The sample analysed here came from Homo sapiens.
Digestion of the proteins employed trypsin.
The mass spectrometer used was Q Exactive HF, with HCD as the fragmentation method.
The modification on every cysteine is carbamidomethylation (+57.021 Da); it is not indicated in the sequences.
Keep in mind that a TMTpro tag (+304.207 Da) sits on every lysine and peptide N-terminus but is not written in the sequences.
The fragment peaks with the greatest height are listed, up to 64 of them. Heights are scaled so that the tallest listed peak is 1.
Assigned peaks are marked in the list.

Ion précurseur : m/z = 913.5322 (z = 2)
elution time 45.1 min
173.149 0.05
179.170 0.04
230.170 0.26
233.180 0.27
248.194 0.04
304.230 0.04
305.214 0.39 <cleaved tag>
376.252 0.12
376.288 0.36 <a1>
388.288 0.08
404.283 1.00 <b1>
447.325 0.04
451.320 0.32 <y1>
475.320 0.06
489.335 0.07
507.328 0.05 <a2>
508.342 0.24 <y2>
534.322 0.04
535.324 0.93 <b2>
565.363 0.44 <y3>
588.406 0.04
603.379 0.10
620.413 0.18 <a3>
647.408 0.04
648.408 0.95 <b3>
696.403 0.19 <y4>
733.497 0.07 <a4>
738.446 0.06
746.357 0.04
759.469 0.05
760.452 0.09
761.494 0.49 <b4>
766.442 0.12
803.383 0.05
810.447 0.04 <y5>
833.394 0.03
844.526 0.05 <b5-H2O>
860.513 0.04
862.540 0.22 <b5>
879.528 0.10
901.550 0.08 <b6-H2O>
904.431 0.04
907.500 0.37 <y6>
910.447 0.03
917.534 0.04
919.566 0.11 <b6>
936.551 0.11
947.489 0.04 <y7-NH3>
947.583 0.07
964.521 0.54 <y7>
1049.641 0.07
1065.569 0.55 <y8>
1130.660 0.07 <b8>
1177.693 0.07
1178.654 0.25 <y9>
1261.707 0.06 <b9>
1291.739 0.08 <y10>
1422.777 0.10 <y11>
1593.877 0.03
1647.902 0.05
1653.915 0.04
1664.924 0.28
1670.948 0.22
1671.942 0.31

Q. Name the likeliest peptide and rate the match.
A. VMIITGPNMGGK 99%

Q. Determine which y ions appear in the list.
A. y1, y2, y3, y4, y5, y6, y7, y8, y9, y10 and y11.